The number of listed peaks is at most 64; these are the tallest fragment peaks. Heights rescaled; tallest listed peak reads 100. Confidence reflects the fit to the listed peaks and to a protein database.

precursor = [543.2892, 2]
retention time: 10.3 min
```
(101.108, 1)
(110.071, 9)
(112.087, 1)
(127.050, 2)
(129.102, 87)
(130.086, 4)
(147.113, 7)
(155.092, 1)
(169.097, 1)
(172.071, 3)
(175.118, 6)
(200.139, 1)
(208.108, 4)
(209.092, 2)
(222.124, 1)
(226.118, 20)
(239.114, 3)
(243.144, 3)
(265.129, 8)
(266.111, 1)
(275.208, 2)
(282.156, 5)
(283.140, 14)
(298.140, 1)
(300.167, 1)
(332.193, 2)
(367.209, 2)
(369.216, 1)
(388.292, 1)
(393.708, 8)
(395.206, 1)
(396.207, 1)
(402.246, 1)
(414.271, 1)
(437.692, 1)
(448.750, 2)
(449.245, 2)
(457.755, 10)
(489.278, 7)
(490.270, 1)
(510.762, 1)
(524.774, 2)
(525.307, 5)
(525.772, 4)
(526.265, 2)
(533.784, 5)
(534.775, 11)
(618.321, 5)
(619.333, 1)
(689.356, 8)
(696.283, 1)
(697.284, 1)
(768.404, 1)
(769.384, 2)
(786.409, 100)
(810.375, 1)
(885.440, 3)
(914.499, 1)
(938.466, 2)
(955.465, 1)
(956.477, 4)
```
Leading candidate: GNKPAESINR (confidence 0.99)
Modifications: none | Chemical formula: C44H76N16O16 | Calculated monoisotopic mass: 1084.5625 Da | Cleavages seen: 7 of 9 | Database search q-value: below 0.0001 | Stretches of unproven order: G1-N2, I8-N9
Matched peaks:
```
(101.108, 1) (imm. K)
(110.071, 9) (none)
(112.087, 1) (imm. R-NH3)
(127.050, 2) (none)
(129.102, 87) (none)
(130.086, 4) (none)
(147.113, 7) (none)
(155.092, 1) (none)
(169.097, 1) (internal PA)
(172.071, 3) (b2+)
(175.118, 6) (y1+)
(200.139, 1) (none)
(208.108, 4) (none)
(209.092, 2) (none)
(222.124, 1) (none)
(226.118, 20) (b5-NH3++)
(239.114, 3) (none)
(243.144, 3) (internal NK)
(265.129, 8) (none)
(266.111, 1) (none)
(275.208, 2) (none)
(282.156, 5) (b3-H2O+)
(283.140, 14) (b3-NH3+)
(298.140, 1) (internal PAE)
(300.167, 1) (b3+)
(332.193, 2) (none)
(367.209, 2) (none)
(369.216, 1) (none)
(388.292, 1) (none)
(393.708, 8) (y7++)
(395.206, 1) (none)
(396.207, 1) (none)
(402.246, 1) (y3+)
(414.271, 1) (none)
(437.692, 1) (none)
(448.750, 2) (y8-H2O++)
(449.245, 2) (y8-NH3++)
(457.755, 10) (y8++)
(489.278, 7) (y4+)
(490.270, 1) (none)
(510.762, 1) (none)
(524.774, 2) (none)
(525.307, 5) (none)
(525.772, 4) (none)
(526.265, 2) (none)
(533.784, 5) (none)
(534.775, 11) (precursor-NH3++)
(618.321, 5) (y5+)
(619.333, 1) (none)
(689.356, 8) (y6+)
(696.283, 1) (none)
(697.284, 1) (none)
(768.404, 1) (y7-H2O+)
(769.384, 2) (y7-NH3+)
(786.409, 100) (y7+)
(810.375, 1) (none)
(885.440, 3) (none)
(914.499, 1) (y8+)
(938.466, 2) (none)
(955.465, 1) (none)
(956.477, 4) (none)
```

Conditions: Sample organism: Marchantia polymorpha. Conditions of this sample: run type: fraction series; material: thallus with rhizoids; pooled conditions: Tak-1, Tak-2, Mpfer-1, Mpmri-1; extract: strong cation exchange fractionation; fraction: SCX fraction 8. The digest was prepared with trypsin. Instrument used: Q Exactive Plus. Fragmentation used: HCD.